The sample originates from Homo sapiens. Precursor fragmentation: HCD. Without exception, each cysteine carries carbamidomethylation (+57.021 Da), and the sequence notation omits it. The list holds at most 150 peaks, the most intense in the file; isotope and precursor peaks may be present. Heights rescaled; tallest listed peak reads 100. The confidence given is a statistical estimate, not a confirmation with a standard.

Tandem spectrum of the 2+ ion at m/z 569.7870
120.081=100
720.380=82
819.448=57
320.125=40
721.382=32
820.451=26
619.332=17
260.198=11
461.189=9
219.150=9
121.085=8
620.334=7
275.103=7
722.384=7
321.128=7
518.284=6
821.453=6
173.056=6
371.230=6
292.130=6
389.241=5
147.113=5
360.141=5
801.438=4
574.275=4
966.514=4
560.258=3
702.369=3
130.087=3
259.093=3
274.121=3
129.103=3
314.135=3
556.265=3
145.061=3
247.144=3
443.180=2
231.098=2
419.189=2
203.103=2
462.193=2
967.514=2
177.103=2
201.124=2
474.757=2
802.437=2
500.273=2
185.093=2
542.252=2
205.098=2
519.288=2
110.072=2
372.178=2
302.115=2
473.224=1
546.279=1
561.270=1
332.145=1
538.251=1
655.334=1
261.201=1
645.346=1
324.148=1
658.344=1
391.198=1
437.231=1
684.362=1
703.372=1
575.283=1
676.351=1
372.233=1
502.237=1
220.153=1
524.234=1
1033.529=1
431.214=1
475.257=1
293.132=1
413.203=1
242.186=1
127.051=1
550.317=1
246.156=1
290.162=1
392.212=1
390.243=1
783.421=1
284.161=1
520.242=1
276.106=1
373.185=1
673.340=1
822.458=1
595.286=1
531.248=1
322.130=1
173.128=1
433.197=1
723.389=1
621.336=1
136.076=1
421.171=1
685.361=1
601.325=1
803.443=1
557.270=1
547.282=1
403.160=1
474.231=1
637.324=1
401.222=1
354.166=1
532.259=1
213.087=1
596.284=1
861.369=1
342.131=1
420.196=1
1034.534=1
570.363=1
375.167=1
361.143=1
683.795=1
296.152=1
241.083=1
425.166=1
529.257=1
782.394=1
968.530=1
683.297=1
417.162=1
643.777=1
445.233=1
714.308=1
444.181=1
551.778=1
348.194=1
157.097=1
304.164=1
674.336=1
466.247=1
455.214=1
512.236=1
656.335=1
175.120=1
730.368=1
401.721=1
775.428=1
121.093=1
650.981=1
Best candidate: DGFVTTEELK (near certain)
Modified residues: none
Formula: C50H79N11O19
Mass error: +3.6 ppm
Intensity explained: 88%
Species: Homo sapiens
Order not fixed by the main ion series: D1-G2
Annotation: 120.08 (imm(F)), 121.09 (imm(F) isotope), 129.10 (y1-H2O+), 130.09 (y1-NH3+), 145.06 (a2+), 147.11 (y1+), 173.06 (b2+), 173.13 (internal VT-CO), 177.10 (internal GF-CO), 185.09 (internal TT-H2O), 201.12 (internal VT), 203.10 (internal TT), 205.10 (internal GF), 213.09 (internal TE-H2O), 219.15 (internal FV-CO), 220.15 (internal FV-CO isotope), 231.10 (internal TE), 241.08 (internal EE-H2O), 242.19 (y2-H2O+), 247.14 (internal FV), 259.09 (internal EE), 260.20 (y2+), 261.20 (y2+ isotope), 292.13 (a3+), 293.13 (a3+ isotope), 302.12 (b3-H2O+), 304.16 (internal GFV), 314.14 (internal TTE-H2O), 320.13 (b3+), 321.13 (b3+ isotope), 322.13 (b3+ 2nd isotope), 332.15 (internal TTE), 342.13 (internal TEE-H2O), 348.19 (internal FVT), 354.17 (internal EEL-H2O), 360.14 (internal TEE), 361.14 (internal TEE isotope), 371.23 (y3-H2O+), 372.18 (internal EEL), 372.23 (y3-H2O+ isotope), 389.24 (y3+), 390.24 (y3+ isotope), 391.20 (a4+), 401.22 (y7-H2O++), 401.72 (y7-H2O++ isotope), 419.19 (b4+), 420.20 (b4+ isotope), 431.21 (internal VTTE), 461.19 (internal TTEE), 462.19 (internal TTEE isotope), 473.22 (internal TEEL), 474.23 (internal TEEL isotope), 474.76 (y8-H2O++), 475.26 (y8-H2O++ isotope), 500.27 (y4-H2O+), 518.28 (y4+), 519.29 (y4+ isotope), 520.24 (b5+), 561.27 (p-NH3++), 601.33 (y5-H2O+), 619.33 (y5+), 620.33 (y5+ isotope), 621.34 (y5+ 2nd isotope), 702.37 (y6-H2O+), 703.37 (y6-H2O+ isotope), 720.38 (y6+), 721.38 (y6+ isotope), 722.38 (y6+ 2nd isotope), 723.39 (y6+ 3rd isotope), 801.44 (y7-H2O+), 802.44 (y7-H2O+ isotope), 803.44 (y7-H2O+ 2nd isotope), 819.45 (y7+), 820.45 (y7+ isotope), 821.45 (y7+ 2nd isotope), 822.46 (y7+ 3rd isotope), 861.37 (b8-H2O+), 966.51 (y8+), 967.51 (y8+ isotope)